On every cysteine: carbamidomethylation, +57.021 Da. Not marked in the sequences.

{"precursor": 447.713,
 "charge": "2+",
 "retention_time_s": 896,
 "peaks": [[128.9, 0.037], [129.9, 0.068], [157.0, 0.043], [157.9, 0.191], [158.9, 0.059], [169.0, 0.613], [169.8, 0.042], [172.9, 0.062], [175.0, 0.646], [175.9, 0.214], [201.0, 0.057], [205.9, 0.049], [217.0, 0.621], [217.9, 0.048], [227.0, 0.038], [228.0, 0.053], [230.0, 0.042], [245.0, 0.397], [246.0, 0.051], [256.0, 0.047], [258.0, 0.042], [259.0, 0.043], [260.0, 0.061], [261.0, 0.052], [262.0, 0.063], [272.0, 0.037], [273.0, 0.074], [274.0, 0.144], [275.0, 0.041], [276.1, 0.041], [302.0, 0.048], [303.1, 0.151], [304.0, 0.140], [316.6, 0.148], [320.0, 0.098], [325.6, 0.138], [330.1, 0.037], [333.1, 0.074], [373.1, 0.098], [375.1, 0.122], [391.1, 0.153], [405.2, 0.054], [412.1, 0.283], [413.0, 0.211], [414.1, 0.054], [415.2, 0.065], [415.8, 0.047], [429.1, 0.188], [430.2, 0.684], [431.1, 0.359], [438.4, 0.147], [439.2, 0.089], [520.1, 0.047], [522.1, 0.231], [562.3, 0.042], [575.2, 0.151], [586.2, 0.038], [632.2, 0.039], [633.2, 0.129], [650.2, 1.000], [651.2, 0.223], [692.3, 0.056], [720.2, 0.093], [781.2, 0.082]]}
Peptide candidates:
1. LMQM[Oxidation]AER, 99%
PTMs: oxidation on M4
Molecular formula: C35H63N11O12S2
Share of listed intensity explained: 47%
Backbone bonds with an ion: 6 of 6
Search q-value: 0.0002
Protein match: Acetyl-coenzyme A carboxylase carboxyl transferase subunit alpha (accA, P0ABD6)
Location: 146-152
Taxon: Escherichia coli
Stretches of unproven order: none
What each peak is:
175.0 y1
304.0 y2
375.1 y3
522.1 y4
650.2 y5
325.6 y5++
781.2 y6
391.1 y6++
245.0 b2
373.1 b3
520.1 b4
720.2 b6
157.0 y1-H2O
157.9 y1-NH3
632.2 y5-H2O
633.2 y5-NH3
227.0 b2-H2O
217.0 a2
651.2 y5 M+1

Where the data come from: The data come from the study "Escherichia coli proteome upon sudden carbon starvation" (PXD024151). Material from Escherichia coli was analysed. Conditions of this sample: material: cells. Enzymatic digestion was performed using trypsin. The instrument in this experiment was LTQ Orbitrap Elite; ions were fragmented by CID. Fragments were measured at unit resolution, so match them within 0.5 m/z.